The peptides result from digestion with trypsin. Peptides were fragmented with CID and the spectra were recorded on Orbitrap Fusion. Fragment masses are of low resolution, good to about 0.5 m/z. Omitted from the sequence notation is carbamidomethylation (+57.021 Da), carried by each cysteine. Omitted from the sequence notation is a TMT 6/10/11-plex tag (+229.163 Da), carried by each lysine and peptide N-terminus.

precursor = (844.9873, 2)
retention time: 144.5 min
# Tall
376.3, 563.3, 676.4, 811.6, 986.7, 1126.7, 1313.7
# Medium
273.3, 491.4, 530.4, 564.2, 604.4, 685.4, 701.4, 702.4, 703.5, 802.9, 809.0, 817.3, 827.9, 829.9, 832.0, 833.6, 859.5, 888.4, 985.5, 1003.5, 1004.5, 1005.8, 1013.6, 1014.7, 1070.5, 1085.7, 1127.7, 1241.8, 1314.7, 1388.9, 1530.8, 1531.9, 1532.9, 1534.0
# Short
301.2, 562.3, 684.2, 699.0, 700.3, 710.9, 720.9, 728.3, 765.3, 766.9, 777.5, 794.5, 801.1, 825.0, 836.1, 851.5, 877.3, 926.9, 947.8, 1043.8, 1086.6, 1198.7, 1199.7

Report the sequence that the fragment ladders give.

The precursor's neutral mass is 1687.960 Da, given m/z 844.9873 and charge 2+.

y ions in order from the C-terminus, measured from water plus a proton (19.018):
y1 376.3: +357.3 = K(+229.16)
y2 491.4: +115.1 = D
y3 604.4: +113.0 = L/I
y4 703.5: +99.1 = V
y6 1013.6: +310.1 = a gap, perhaps F + Y, or M(+15.99) + Y
y7 1126.7: +113.1 = L/I
y8 1241.8: +115.1 = D
y9 1388.9: +147.1 = F
Subtract the last y ion from the whole peptide (MH+): 300.1 = A with the terminal +229.16

b series, N-terminal end first, starting from the mass of a proton (1.007):
b1 301.2: +300.2 = A with the terminal +229.16
b3 563.3: +262.1 = a gap, perhaps D + F, or D + M(+15.99), or M + M, or V + Y
b4 676.4: +113.1 = L/I
b6 986.7: +310.3 = a gap, perhaps F + Y, or M(+15.99) + Y
b7 1085.7: +99.0 = V
b8 1198.7: +113.0 = L/I
b9 1313.7: +115.0 = D
Subtracting water and the last b ion from MH+: 357.3 = K(+229.16)

So far the sequence reads AFDL<gap 310.3>VLDK, with masses in place of the unread parts. Any L could be I.

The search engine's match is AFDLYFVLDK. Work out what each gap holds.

310.3 = YF (calculated 310.132)
The peptide's calculated mass is 1687.959 Da.

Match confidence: near certain, 99%
Identified fragments:
a1 273.3
b1 301.2
y1 376.3
y2 491.4
b3 563.3
b3 13C 564.2
y3 604.4
b4 676.4
y4 703.5
a5 811.6
y5-NH3 833.6
p-H2O 2+ 836.1
b6 986.7
y6 1013.6
y6 13C 1014.7
b7 1085.7
b7 13C 1086.6
y7 1126.7
y7 13C 1127.7
b8 1198.7
b8 13C 1199.7
y8 1241.8
b9 1313.7
b9 13C 1314.7
y9 1388.9